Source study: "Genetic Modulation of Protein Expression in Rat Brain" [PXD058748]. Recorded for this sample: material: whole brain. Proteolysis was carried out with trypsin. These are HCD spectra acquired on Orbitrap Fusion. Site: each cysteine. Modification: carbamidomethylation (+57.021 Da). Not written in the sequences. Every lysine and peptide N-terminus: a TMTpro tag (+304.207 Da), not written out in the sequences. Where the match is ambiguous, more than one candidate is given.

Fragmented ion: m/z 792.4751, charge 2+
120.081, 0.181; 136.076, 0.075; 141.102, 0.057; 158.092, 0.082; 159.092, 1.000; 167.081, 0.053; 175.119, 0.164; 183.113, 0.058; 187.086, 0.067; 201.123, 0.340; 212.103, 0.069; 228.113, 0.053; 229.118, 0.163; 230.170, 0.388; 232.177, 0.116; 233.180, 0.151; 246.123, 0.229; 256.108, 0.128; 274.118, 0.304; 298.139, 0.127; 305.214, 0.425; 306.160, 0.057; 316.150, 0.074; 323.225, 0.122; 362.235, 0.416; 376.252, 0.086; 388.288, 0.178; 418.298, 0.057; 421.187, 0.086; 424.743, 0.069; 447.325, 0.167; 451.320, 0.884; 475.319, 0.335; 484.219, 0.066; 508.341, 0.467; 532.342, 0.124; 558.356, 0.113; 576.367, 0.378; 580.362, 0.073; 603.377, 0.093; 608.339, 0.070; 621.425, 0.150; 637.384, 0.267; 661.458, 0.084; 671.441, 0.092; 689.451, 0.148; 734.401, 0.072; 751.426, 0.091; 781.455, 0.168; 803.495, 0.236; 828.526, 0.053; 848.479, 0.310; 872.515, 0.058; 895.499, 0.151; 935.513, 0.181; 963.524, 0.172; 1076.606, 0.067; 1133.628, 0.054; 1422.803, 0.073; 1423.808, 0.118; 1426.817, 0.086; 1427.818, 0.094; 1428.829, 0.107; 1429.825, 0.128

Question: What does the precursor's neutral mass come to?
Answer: 1582.936 Da, where the mass equals 2 times (m/z − 1.00728).

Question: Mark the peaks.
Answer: 451.320 -> y1; 508.341 -> y2; 621.425 -> y3; 781.455 -> y4; 895.499 -> y5; 362.235 -> b1; 475.319 -> b2; 576.367 -> b3; 689.451 -> b4; 803.495 -> b5; 963.524 -> b6; 1076.606 -> b7; 1133.628 -> b8; 558.356 -> b3-H2O; 671.441 -> b4-H2O; 447.325 -> a2; 661.458 -> a4; 305.214 -> cleaved tag

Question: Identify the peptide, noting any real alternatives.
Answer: GLTLNCLGK (high, 99%)